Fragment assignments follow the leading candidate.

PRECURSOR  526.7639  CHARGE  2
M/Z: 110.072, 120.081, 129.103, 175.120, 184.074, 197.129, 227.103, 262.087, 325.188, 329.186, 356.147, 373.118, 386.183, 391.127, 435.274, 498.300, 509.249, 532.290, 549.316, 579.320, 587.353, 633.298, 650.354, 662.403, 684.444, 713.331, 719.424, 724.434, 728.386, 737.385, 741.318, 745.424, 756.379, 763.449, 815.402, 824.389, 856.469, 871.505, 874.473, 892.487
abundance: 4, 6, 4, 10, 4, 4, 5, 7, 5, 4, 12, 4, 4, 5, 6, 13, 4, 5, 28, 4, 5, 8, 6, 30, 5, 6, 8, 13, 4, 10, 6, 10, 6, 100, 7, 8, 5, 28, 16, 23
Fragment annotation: 120.08: imm F, 175.12: y1, 262.09: a2, 329.19: TLN internal, 373.12: b3-18, 391.13: b3, 435.27: y3, 532.29: y4-17, 549.32: y4, 662.40: y5, 713.33: b6-18, 763.45: y6, 892.49: y7
Possible peptides: {"C(+57.02)ETLNLFR": "99%"}
Modifications: carbamidomethylation on C1
Monoisotopic mass: 1051.5121 Da
Error: +1.1 ppm
From protein: Putative transmembrane protein (BN1205_073580, B9PKK5)
Position in protein: 24-31
Precursor neutral mass: 1051.513 Da

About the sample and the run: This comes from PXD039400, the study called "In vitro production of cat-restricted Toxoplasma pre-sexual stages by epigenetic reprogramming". The study's record names Homo sapiens and Toxoplasma gondii RH. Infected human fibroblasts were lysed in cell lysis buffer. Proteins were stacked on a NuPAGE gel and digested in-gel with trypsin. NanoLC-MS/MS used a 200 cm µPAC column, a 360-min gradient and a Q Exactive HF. Experimental condition: strain: RH AP2XII-1 mAID / AP2XI-2 mAID; material: infected human foreskin fibroblast cells; genotype: AP2XII-1 and AP2XI-2 conditional double knockdown (auxin-inducible degron); treatment: indole-3-acetic acid (AP2 depletion); time: 48 h; medium: DMEM with 10% fetal bovine serum. Protease for the digest: trypsin. Acquired on Q Exactive HF.